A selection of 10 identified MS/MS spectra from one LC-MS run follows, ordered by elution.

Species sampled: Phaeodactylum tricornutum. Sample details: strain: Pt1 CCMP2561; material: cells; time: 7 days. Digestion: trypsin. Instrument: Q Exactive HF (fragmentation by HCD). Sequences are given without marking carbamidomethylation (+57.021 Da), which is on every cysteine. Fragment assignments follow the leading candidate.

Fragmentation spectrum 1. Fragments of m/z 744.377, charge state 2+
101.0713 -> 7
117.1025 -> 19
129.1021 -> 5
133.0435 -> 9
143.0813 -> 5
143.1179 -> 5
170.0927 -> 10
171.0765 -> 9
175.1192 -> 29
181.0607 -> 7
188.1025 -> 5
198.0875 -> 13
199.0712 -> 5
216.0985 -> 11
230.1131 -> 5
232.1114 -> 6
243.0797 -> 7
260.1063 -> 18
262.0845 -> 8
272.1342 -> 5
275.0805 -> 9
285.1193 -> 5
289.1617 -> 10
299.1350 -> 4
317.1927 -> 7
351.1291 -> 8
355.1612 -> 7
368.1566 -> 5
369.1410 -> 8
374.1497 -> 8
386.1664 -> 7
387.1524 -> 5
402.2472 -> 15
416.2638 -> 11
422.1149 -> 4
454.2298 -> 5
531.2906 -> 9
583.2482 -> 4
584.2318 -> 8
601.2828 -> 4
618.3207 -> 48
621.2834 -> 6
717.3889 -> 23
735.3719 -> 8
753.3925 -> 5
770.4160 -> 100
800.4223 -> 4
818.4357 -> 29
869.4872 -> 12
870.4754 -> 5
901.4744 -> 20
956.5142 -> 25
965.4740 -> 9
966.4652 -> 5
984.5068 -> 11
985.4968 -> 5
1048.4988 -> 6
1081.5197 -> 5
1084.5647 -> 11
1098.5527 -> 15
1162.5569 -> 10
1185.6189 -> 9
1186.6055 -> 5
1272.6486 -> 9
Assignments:
* 175.1192 = y1+
* 317.1927 = y3+
* 416.2638 = y4+
* 770.4160 = y7+
* 869.4872 = y8+
* 956.5142 = y9+
* 1084.5647 = y10+
* 1185.6189 = y11+
* 1272.6486 = y12+
* 216.0985 = b2+
* 753.3925 = y7-NH3+
* 198.0875 = b2-H2O+
* 199.0712 = b2-NH3+
* 285.1193 = b3-H2O+
* 386.1664 = b4-H2O+
* 387.1524 = b4-NH3+
* 101.0713 = a1+
* 188.1025 = a2+
* 735.3719 = precursor-H2O++
* 355.1612 = int PQE
* 454.2298 = int VPQE
Call: QSSTQSVPQEVAAR
Posterior probability: 0.99
Modified residues: none; Intensity explained: 41%; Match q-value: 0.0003; Order taken from the database: Q1-S2, P8-E10
Likely co-fragmented peptide: VCNM[Oxidation]M[Oxidation]TVSELNR, 2+, precursor 743.33. Ions: b2+ 260.1063, y2+ 289.1617, b3+ 374.1497, y3+ 402.2472, y4+ 531.2906, y5+ 618.3207, y6+ 717.3889, y7+ 818.4357, y8+ 965.4740

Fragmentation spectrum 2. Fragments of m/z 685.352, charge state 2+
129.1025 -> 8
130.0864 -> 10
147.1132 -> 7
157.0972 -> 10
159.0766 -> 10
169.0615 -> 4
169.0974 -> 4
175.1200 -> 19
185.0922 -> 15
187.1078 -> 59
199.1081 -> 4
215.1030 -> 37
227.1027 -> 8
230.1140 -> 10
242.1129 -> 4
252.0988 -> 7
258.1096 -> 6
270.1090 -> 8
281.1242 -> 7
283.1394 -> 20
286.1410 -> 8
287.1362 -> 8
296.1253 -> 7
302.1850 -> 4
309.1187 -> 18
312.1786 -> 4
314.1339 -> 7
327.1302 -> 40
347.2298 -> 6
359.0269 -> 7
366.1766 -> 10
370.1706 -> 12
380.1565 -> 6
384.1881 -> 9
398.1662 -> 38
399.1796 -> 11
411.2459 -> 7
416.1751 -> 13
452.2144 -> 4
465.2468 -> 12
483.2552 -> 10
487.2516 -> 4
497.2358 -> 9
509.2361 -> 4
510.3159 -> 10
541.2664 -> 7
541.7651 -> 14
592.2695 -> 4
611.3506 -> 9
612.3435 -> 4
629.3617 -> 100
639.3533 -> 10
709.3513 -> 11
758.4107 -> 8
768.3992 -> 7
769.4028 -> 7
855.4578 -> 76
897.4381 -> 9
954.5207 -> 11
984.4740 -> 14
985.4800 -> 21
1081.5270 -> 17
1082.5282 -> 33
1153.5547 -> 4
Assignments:
* 147.1132 = y1+
* 347.2298 = y3+
* 629.3617 = y6+
* 758.4107 = y7+
* 855.4578 = y8+
* 954.5207 = y9+
* 416.1751 = b5+
* 129.1025 = y1-H2O+
* 130.0864 = y1-NH3+
* 611.3506 = y6-H2O+
* 612.3435 = y6-NH3+
* 169.0615 = b2-H2O+
* 270.1090 = b3-H2O+
* 327.1302 = b4-H2O+
* 398.1662 = b5-H2O+
* 497.2358 = b6-H2O+
* 159.0766 = a2+
* 230.1140 = int TGA
* 283.1394 = int PGQ
* 287.1362 = int GQT
* 384.1881 = int PGQT
* 483.2552 = int PGQTV
* 509.2361 = int PEPGQ
Call: EGTGAVPEPGQTVK
Posterior probability: 0.90
Modified residues: none; Intensity explained: 47%; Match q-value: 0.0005; Order taken from the database: E1-A5, P9-Q11, T12-V13
Likely co-fragmented peptide: DVAPSEEEVVHR, 2+, precursor 683.83. Ions: y1+ 175.1200, b2+ 215.1030, b3+ 286.1410, y2+ 312.1786, y3+ 411.2459, y4+ 510.3159, y5+ 639.3533, y6+ 768.3992, y7+ 897.4381, y8+ 984.4740, y9+ 1081.5270

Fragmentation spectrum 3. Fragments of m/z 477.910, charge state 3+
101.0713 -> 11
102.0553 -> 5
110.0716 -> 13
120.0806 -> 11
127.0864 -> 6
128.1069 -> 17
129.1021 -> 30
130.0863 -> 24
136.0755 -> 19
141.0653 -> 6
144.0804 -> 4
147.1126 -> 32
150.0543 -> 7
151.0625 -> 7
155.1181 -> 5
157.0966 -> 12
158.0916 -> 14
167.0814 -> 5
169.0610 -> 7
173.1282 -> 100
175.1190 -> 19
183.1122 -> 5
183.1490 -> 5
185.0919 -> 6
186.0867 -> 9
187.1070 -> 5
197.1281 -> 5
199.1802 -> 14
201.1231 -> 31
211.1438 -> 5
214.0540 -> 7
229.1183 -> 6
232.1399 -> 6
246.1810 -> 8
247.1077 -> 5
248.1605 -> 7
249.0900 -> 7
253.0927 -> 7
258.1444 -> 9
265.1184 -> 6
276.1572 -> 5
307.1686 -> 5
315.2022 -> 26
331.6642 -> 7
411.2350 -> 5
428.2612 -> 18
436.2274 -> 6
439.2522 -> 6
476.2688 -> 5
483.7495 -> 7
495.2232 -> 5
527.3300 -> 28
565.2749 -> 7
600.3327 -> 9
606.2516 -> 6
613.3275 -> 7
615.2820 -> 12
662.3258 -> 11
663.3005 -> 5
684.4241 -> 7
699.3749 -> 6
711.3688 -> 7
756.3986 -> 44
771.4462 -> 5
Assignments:
* 147.1126 = y1+
* 248.1605 = y2+
* 476.2688 = y4+
* 613.3275 = y5+
* 307.1686 = y5++
* 249.0900 = b2+
* 129.1021 = y1-H2O+
* 130.0863 = y1-NH3+
* 483.7495 = y8-NH3++
* 185.0919 = b2-CH4SO+
* 101.0713 = immonium Q
* 102.0553 = immonium E
* 110.0716 = immonium H
Call: TM[Oxidation]TVQEIHDITK
Posterior probability: 0.90
Modified residues: oxidation on M2; Intensity explained: 21%; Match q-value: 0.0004; Order taken from the database: T1-M2, T3-I7, D9-I10
Likely co-fragmented peptide: SLGGDVPVGR, 2+, precursor 478.76. Ions: y1+ 175.1190, b2+ 201.1231, y2+ 232.1399, b3+ 258.1444, y4+ 428.2612, y5+ 527.3300, y7+ 699.3749, y8+ 756.3986

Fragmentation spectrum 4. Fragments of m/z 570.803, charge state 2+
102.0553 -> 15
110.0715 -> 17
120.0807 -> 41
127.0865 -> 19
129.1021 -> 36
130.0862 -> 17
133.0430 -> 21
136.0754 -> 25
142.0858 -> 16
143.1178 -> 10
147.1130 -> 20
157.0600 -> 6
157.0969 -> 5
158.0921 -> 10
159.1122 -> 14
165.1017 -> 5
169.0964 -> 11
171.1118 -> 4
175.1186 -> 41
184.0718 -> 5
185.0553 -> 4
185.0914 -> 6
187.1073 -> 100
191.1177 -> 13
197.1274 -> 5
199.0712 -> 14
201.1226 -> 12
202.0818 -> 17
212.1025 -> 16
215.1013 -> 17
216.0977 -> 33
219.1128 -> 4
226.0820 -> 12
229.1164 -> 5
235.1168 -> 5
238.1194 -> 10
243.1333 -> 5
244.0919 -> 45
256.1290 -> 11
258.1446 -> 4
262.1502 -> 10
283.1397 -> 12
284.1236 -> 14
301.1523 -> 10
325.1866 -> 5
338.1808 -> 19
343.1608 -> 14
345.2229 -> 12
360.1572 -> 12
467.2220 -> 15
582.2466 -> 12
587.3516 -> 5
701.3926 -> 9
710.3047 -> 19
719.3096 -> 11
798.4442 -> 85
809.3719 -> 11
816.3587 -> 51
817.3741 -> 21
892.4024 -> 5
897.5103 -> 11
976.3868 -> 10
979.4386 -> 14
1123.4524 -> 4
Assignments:
* 175.1186 = y1+
* 345.2229 = y3+
* 587.3516 = y5+
* 701.3926 = y6+
* 798.4442 = y7+
* 897.5103 = y8+
* 244.0919 = b2+
* 343.1608 = b3+
* 158.0921 = y1-NH3+
* 226.0820 = b2-H2O+
* 216.0977 = a2+
* 325.1866 = int PNL
* 102.0553 = immonium E
Call: NEVPNLEVAR
Posterior probability: 0.99
Modified residues: none; Intensity explained: 28%; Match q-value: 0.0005; Order taken from the database: N1-E2, L6-E7, V8-A9

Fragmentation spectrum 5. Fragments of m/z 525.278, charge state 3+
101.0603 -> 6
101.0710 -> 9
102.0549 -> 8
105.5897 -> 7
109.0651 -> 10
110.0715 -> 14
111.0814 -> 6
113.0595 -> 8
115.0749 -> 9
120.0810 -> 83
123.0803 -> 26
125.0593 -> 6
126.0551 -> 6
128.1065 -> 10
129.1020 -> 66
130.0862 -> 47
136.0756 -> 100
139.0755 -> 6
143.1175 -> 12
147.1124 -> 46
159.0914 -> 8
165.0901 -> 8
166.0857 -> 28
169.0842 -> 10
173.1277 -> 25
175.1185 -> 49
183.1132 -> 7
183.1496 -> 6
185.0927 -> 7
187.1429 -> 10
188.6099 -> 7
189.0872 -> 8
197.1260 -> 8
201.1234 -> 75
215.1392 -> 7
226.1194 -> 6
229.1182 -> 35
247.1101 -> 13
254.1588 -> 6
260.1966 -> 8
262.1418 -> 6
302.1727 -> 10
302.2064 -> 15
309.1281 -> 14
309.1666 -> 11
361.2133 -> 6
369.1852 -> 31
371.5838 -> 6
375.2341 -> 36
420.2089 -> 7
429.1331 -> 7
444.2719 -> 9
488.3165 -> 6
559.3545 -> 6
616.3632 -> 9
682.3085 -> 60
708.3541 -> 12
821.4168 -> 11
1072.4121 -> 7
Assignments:
* 147.1124 = y1+
* 260.1966 = y2+
* 616.3632 = y5+
* 254.1588 = b2+
* 369.1852 = b3+
* 682.3085 = b6+
* 129.1020 = y1-H2O+
* 130.0862 = y1-NH3+
* 101.0710 = immonium Q
* 102.0549 = immonium E
* 136.0756 = immonium Y
Call: RPDPTDLYEQVLK
Posterior probability: 0.98
Modified residues: none; Intensity explained: 36%; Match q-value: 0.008; Order taken from the database: R1-P2, P4-D6, L7-Y8, E9-V11

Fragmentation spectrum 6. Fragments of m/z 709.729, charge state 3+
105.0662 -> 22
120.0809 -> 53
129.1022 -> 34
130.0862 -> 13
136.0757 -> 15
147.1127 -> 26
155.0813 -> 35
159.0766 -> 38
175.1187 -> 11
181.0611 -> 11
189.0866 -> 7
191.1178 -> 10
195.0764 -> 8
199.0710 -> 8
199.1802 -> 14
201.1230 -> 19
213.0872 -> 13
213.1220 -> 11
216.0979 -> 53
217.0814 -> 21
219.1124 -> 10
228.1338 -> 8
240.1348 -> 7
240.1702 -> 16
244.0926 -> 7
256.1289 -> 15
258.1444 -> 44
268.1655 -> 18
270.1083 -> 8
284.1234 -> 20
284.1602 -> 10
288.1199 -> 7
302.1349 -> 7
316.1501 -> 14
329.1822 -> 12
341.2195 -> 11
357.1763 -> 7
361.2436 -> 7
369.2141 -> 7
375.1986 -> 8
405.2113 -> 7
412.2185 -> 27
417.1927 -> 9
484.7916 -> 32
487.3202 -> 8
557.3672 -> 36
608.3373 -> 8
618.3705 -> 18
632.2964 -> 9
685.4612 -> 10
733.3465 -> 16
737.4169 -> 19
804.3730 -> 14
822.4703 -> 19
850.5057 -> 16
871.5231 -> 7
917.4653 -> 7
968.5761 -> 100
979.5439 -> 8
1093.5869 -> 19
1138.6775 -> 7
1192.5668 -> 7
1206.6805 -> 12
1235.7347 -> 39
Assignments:
* 147.1127 = y1+
* 361.2436 = y3+
* 557.3672 = y5+
* 685.4612 = y6+
* 871.5231 = y8+
* 968.5761 = y9+
* 484.7916 = y9++
* 1138.6775 = y11+
* 1235.7347 = y12+
* 618.3705 = y12++
* 159.0766 = b2+
* 258.1444 = b3+
* 405.2113 = b4+
* 129.1022 = y1-H2O+
* 130.0862 = y1-NH3+
* 240.1348 = b3-H2O+
* 256.1289 = int TPG
* 268.1655 = int PGI
* 270.1083 = int ASE-H2O
* 284.1234 = int PGE
* 288.1199 = int ASE
* 316.1501 = int SEV
* 369.2141 = int TPGI
* 412.2185 = int PGEK
* 608.3373 = int PGEKPV
* 120.0809 = immonium F
Call: TGVFASEVTPGIPGEKPVTIK
Posterior probability: 0.99
Modified residues: none; Intensity explained: 54%; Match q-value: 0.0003; Order taken from the database: T1-G2, A5-T9, G11-I12, G14-E15, P17-V18, T19-I20

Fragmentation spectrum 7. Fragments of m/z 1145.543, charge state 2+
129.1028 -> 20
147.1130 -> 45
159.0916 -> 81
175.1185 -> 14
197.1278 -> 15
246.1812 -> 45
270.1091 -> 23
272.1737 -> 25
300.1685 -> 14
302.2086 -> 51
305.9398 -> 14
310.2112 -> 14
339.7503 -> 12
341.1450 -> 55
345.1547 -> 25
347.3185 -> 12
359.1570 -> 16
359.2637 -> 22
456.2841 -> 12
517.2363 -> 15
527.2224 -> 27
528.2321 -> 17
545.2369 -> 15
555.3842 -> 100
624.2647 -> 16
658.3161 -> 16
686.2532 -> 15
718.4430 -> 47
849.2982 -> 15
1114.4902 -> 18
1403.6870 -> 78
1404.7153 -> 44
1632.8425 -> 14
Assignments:
* 147.1130 = y1+
* 246.1812 = y2+
* 359.2637 = y3+
* 555.3842 = y5+
* 718.4430 = y6+
* 1403.6870 = y12+
* 359.1570 = b4+
* 545.2369 = b5+
* 658.3161 = b6+
* 129.1028 = y1-H2O+
* 270.1091 = b3-H2O+
* 341.1450 = b4-H2O+
* 527.2224 = b5-H2O+
* 517.2363 = a5+
* 197.1278 = int PV
* 272.1737 = int WI-CO
* 300.1685 = int WI
* 310.2112 = int PVI
* 345.1547 = int SAW
* 686.2532 = int PANQCD
* 159.0916 = immonium W
Call: EASAWINDPANQCDYPVIVK
Posterior probability: 0.90
Modified residues: only the fixed ones; Intensity explained: 75%; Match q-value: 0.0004; Order taken from the database: E1-A4, N7-D8, P9-D14, P16-V17

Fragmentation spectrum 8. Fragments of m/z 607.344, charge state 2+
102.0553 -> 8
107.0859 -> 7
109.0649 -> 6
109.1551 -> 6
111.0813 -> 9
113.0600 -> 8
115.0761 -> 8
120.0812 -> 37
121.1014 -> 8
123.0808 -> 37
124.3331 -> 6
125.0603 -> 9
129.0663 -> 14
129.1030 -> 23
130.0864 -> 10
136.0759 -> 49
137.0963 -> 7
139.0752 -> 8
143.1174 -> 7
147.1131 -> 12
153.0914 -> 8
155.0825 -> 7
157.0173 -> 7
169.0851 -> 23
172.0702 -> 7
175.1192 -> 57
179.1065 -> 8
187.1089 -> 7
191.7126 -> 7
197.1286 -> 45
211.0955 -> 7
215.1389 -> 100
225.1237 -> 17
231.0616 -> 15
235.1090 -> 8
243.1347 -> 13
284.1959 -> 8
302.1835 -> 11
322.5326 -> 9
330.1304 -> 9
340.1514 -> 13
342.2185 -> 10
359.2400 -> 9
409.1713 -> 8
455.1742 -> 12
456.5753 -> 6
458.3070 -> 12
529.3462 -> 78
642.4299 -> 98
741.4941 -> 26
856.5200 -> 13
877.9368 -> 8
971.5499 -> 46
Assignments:
* 175.1192 = y1+
* 359.2400 = y3+
* 458.3070 = y4+
* 529.3462 = y5+
* 642.4299 = y6+
* 741.4941 = y7+
* 856.5200 = y8+
* 971.5499 = y9+
* 243.1347 = b2+
* 342.2185 = y3-NH3+
* 225.1237 = b2-H2O+
* 340.1514 = b3-H2O+
* 455.1742 = b4-H2O+
* 102.0553 = a1+
* 215.1389 = a2+
* 231.0616 = int DD
* 284.1959 = int VIA
* 330.1304 = int DDV
Call: EIDDVIAVLAR
Posterior probability: 0.99
Modified residues: none; Intensity explained: 55%; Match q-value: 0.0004; Order taken from the database: E1-I2, L9-A10

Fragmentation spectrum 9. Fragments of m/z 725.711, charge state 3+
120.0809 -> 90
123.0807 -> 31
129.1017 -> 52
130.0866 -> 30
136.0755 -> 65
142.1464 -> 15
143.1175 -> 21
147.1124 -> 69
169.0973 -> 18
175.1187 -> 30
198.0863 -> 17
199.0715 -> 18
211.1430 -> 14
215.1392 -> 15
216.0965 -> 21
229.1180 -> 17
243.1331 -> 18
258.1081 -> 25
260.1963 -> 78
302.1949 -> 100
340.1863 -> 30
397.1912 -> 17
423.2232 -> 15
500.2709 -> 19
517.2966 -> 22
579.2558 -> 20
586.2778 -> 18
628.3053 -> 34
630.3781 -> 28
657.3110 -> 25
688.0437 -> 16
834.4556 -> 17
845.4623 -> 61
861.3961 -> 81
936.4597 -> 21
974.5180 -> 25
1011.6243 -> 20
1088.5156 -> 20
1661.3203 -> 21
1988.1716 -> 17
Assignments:
* 147.1124 = y1+
* 260.1963 = y2+
* 517.2966 = y4+
* 630.3781 = y5+
* 845.4623 = y7+
* 974.5180 = y8+
* 169.0973 = b2+
* 861.3961 = b8+
* 1088.5156 = b11+
* 129.1017 = y1-H2O+
* 130.0866 = y1-NH3+
* 500.2709 = y4-NH3+
* 198.0863 = int SQ-H2O
* 211.1430 = int PL
* 215.1392 = int LE-CO
* 216.0965 = int SQ
* 229.1180 = int DI
* 243.1331 = int LE
* 258.1081 = int QE
* 340.1863 = int PLE
* 136.0755 = immonium Y
Call: APLETYADIGGLESQIQEIK
Posterior probability: 0.90
Modified residues: none; Intensity explained: 57%; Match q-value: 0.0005; Order taken from the database: A1-P2, L3-D8, I9-G11, S14-Q15, Q17-E18

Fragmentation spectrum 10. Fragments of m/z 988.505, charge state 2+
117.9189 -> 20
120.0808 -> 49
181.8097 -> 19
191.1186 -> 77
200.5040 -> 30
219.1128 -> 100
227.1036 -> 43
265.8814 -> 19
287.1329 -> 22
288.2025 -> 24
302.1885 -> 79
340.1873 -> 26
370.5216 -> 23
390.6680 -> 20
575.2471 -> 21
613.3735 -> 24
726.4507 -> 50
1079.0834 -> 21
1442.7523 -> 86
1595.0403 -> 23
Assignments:
* 288.2025 = y2+
* 726.4507 = y6+
* 1442.7523 = y12+
* 219.1128 = b2+
* 191.1186 = a2+
* 227.1036 = int PE
* 340.1873 = int PEL
* 120.0808 = immonium F
Call: AFVDTPELFDDLPVEIR
Posterior probability: 0.90
Modified residues: none; Intensity explained: 59%; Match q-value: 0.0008; Order taken from the database: A1-F2, V3-T5, P6-D11, L12-E15, I16-R17